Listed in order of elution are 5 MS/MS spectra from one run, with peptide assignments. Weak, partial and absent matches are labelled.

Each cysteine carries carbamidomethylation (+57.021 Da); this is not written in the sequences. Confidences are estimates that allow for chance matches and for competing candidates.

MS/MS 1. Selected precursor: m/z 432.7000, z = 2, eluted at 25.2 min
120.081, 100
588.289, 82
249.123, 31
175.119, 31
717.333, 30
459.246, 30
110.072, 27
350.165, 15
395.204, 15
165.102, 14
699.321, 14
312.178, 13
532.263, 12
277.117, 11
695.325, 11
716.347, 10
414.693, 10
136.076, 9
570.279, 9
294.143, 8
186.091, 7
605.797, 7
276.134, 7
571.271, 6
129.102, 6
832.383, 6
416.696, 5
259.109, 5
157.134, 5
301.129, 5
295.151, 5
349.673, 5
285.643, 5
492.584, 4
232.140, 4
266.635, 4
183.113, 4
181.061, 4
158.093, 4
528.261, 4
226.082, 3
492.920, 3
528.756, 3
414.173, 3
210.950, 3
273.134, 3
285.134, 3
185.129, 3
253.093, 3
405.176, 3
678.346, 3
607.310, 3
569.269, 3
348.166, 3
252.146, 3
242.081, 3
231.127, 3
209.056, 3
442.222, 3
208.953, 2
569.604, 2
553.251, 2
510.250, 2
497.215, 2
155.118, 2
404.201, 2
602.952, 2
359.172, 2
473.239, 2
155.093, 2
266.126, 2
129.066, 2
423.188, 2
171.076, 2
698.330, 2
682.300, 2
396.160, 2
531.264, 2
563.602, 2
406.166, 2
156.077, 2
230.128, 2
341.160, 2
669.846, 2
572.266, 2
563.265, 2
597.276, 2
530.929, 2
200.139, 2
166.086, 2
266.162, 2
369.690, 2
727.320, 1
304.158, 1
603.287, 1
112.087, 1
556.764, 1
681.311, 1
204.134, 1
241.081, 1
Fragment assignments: imm. H = 110.072, imm. R-NH3 = 112.087, imm. F = 120.081, y1-NH3 = 158.093, y1 = 175.119, int(EF-CO) = 249.123, b2-NH3 = 259.109, b2 = 276.134, int(EF) = 277.117, int(FH) = 285.134, y4-H2O++ = 285.643, y2-NH3 = 295.151, y2 = 312.178, y5-H2O++ = 349.673, y5-NH3++ = 350.165, b3 = 405.176, y3-NH3 = 442.222, y3 = 459.246, y4-H2O = 570.279, y4 = 588.289, y5-NH3 = 699.321, y5 = 716.347
Proposed sequence: FQEFHR as its M+1 isotope - 70%; else FQ[+0.9840]EFHR - 20%
Deamidation and a 13C precursor both add about 1 Da.

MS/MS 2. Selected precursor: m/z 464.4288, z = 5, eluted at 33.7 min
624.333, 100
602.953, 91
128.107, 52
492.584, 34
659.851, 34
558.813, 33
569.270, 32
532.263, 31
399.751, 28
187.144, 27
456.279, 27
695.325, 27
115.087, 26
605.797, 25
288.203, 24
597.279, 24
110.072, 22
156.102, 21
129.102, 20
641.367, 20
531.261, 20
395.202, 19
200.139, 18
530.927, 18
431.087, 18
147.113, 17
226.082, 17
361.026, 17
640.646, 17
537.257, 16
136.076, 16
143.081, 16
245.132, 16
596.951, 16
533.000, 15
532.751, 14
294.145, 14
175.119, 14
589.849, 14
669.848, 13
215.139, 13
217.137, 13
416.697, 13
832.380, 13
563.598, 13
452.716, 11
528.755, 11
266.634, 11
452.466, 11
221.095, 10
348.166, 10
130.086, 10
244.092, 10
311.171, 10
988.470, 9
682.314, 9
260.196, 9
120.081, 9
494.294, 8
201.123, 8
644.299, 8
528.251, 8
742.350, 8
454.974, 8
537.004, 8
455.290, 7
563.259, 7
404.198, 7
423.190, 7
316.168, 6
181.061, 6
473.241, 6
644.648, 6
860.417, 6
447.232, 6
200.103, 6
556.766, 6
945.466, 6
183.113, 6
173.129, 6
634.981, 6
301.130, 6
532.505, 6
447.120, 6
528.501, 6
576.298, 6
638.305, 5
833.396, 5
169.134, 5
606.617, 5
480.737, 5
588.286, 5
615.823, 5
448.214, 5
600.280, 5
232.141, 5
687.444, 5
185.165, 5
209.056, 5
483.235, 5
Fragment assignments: imm. H = 110.072, a1 = 128.107, imm. Y = 136.076, b1 = 156.102, y1 = 175.119, y2 = 232.141, y4++ = 266.634, y5++ = 348.166, y3 = 395.202, y9+++ = 404.198, y6++ = 416.697, y7++ = 473.241, y11+++ = 492.584, y8-NH3++ = 528.755, y12+++ = 530.927, y12+++ isotope = 531.261, y4 = 532.263, y13+++ = 569.270, y9-NH3++ = 597.279, y14+++ = 602.953, y9++ = 605.797, y15+++ = 640.646, y10++ = 669.848, y5 = 695.325, y6 = 832.380, y7 = 945.466
Proposed sequence: [+42.0106]-LENITDDHKHQIHYHYGR - 99%
PTMs: acetylation on the N-terminus
Mass error: +3.8 ppm
Species: Homo sapiens

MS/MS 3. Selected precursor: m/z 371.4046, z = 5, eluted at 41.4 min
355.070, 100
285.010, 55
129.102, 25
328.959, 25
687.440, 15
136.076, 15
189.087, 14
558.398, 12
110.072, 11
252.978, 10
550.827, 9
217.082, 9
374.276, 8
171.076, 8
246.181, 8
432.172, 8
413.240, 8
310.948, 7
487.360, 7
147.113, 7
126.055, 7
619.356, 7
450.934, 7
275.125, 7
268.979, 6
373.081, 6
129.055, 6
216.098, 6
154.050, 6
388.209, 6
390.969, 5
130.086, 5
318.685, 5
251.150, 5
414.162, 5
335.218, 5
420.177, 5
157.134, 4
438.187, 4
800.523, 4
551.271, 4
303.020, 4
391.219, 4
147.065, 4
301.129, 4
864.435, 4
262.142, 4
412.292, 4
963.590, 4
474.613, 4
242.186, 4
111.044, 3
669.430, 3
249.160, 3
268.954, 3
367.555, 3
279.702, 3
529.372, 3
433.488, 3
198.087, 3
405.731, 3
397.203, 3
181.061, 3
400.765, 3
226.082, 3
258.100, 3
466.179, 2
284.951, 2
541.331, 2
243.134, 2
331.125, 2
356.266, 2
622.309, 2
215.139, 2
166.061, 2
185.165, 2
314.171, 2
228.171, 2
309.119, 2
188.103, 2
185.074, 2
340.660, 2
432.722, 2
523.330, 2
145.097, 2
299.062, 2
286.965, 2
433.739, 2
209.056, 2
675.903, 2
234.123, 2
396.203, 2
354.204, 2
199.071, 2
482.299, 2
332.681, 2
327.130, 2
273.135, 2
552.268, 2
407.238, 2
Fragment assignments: imm. H = 110.072, y1-H2O = 129.102, y1-NH3 = 130.086, imm. Y = 136.076, y1 = 147.113, a2 = 189.087, b2-H2O = 199.071, b2 = 217.082, y2-H2O = 228.171, y2 = 246.181, y5++ = 279.702, int(LEA) = 314.171, b3 = 331.125, y6-H2O++ = 335.218, y3-H2O = 356.266, y9+++ = 367.555, y3 = 374.276, int(IHH) = 388.209, y7++ = 400.765, int(ALKV) = 412.292, y10+++ = 413.240, b4-H2O = 414.162, b4 = 432.172, int(HHY) = 438.187, y11+++ = 450.934, y12+++ = 474.613, y8++ = 482.299, y4 = 487.360, y9++ = 550.827, int(IHHY) = 551.271, y5 = 558.398, y10++ = 619.356, y6-H2O = 669.430, y11++ = 675.903, y6 = 687.440, y7 = 800.523, y8 = 963.590
Proposed sequence: SENTAIHHYLEALKVK - 99%
PTMs: none
Mass error: +1.2 ppm
Species: Homo sapiens

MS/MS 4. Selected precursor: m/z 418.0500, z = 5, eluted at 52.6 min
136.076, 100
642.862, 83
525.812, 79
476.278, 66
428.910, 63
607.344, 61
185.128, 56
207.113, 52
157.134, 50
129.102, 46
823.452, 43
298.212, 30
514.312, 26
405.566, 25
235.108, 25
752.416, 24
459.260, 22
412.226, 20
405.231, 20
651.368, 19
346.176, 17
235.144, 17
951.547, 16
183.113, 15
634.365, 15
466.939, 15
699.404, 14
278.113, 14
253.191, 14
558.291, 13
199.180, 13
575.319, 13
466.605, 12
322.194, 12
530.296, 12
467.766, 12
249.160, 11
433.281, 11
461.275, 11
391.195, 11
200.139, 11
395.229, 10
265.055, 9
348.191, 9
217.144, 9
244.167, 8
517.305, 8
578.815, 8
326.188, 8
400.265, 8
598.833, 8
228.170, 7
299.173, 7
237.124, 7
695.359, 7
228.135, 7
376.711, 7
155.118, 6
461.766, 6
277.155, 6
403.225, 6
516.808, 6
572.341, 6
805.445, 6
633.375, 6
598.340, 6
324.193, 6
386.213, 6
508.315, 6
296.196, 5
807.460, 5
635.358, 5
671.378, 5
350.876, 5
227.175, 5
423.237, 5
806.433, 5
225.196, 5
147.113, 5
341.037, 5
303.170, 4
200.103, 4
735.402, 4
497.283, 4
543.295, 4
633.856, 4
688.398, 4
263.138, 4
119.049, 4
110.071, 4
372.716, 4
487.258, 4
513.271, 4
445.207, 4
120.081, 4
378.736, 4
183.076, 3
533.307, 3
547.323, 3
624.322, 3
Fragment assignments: imm. H = 110.071, y1-H2O = 129.102, imm. Y = 136.076, y1 = 147.113, a2 = 157.134, b2 = 185.128, b3 = 298.212, int(ALY) = 348.191, int(LYN) = 391.195, y10+++ = 405.566, a4 = 433.281, b4 = 461.275, y12+++ = 466.939, a5 = 547.323, b5-NH3 = 558.291, b5 = 575.319, b6-NH3 = 671.378, b6 = 688.398, y16++ = 951.547
Proposed sequence: LALYNLLAYVKHLKGQNK - 90%
PTMs: none
Mass error: +1.8 ppm
Species: Homo sapiens

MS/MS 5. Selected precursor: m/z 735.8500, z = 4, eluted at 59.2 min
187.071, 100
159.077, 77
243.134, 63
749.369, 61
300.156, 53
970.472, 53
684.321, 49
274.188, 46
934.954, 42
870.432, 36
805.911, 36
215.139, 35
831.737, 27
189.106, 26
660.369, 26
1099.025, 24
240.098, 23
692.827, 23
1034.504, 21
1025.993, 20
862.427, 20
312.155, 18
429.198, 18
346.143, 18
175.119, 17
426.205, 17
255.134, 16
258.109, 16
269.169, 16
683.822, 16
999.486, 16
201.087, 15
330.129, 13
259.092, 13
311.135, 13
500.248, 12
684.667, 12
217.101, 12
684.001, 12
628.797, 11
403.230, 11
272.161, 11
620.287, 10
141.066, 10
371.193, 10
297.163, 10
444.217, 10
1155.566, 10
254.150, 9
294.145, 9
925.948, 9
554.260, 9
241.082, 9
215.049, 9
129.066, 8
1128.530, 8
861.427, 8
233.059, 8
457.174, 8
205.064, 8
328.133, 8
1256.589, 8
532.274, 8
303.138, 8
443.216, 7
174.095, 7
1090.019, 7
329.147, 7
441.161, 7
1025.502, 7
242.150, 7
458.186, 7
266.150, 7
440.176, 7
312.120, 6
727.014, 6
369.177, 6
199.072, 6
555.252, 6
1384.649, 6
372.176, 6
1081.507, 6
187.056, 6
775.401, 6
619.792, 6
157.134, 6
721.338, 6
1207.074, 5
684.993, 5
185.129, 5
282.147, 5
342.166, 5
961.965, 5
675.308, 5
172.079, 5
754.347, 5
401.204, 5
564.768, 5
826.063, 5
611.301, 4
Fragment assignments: int(AL-CO) = 157.134, y1 = 175.119, int(AL) = 185.129, a2 = 201.087, int(LE-CO) = 215.139, int(EQ-H2O) = 240.098, int(EE-H2O) = 241.082, int(IQ) = 242.150, int(LE) = 243.134, int(EQ) = 258.109, int(EE) = 259.092, y2 = 274.188, int(EQA-H2O) = 311.135, int(AEE-H2O) = 312.120, int(EQA) = 329.147, int(AEE) = 330.129, b3 = 342.166, int(LEQ) = 371.193, int(EEI) = 372.176, y3 = 403.230, int(AEEI) = 443.216, int(EQAE) = 458.186, y8++ = 500.248, y4 = 532.274, y9++ = 564.768, y10-H2O++ = 619.792, y10-NH3++ = 620.287, y10++ = 628.797, y5 = 660.369, y11-H2O++ = 683.822, y11++ = 692.827, y12++ = 749.369, y6 = 775.401, y13++ = 805.911, y14-H2O++ = 861.427, y7 = 862.427, y14++ = 870.432, y15-H2O++ = 925.948, y15++ = 934.954, y16-NH3++ = 961.965, y16++ = 970.472, y8 = 999.486, y17-H2O++ = 1025.502, y17-NH3++ = 1025.993, y17++ = 1034.504, y18-H2O++ = 1090.019, y18++ = 1099.025, y9 = 1128.530, y19++ = 1155.566, y10 = 1256.589, y11 = 1384.649
Proposed sequence: [+42.0106]-DALECLEQAEEIIQQEHSDKEEVR - 90%
PTMs: acetylation on the N-terminus
Mass error: +8.6 ppm
Species: Homo sapiens

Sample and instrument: The specimen is from Homo sapiens. Digestion was done with trypsin. MS/MS fragmentation: HCD.